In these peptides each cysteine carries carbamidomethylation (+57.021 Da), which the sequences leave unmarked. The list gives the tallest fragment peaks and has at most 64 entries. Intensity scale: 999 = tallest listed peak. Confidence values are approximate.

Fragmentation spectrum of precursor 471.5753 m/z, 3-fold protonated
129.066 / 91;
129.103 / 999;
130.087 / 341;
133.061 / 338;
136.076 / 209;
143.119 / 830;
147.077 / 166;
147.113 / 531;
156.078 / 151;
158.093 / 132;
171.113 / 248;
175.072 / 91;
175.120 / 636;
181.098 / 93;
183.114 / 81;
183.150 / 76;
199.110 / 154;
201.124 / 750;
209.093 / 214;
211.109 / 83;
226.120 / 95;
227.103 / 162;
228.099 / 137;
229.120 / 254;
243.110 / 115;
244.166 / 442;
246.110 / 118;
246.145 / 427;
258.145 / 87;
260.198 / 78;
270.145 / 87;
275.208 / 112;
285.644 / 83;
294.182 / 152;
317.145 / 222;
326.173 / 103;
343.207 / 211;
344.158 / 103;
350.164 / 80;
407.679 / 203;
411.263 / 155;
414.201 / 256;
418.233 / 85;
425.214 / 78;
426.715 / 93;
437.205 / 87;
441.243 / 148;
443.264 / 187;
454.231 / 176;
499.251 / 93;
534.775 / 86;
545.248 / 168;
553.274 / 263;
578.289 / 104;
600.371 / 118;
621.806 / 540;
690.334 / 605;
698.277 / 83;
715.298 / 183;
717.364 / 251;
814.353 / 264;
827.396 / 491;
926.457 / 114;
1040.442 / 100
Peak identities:
- a_2, 143.119
- y_1, 175.120
- y_5, 690.334
- y_11²⁺, 621.806
- y_6, 827.396
- y_4, 553.274
- y_6²⁺, 414.201
- b_2, 171.113
- internal SSAA, 317.145
- imm. Y, 136.076
- internal SSA-H2O, 228.099
- y_1-NH3, 158.093
- internal SSA, 246.110
- y_7, 926.457
- y_10²⁺, 578.289
- y_8²⁺, 499.251
- b_3, 258.145
- y_9²⁺, 534.775
- y_3, 425.214
Assignment: AVSSAAVHHQSYR (0.99)
Elemental formula: C60H93N21O19
Precursor error: +5.9 ppm
Explained intensity: 37%
Cleavages seen: 10 of 12
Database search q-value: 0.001
Cleavage: one end was not made by the enzyme
Order not fixed by the main ion series: A1-V2, S11-Y12

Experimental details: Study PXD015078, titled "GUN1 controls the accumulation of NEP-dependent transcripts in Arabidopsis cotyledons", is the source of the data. The sample was sourced from Arabidopsis thaliana. Sample conditions: strain: Col-0; genotype: wild type; material: seedlings (cotyledons); treatment: none (no lincomycin); time: 6 days after sowing; extract: soluble protein fraction. Digested with trypsin. Tandem mass spectra were obtained on Q Exactive.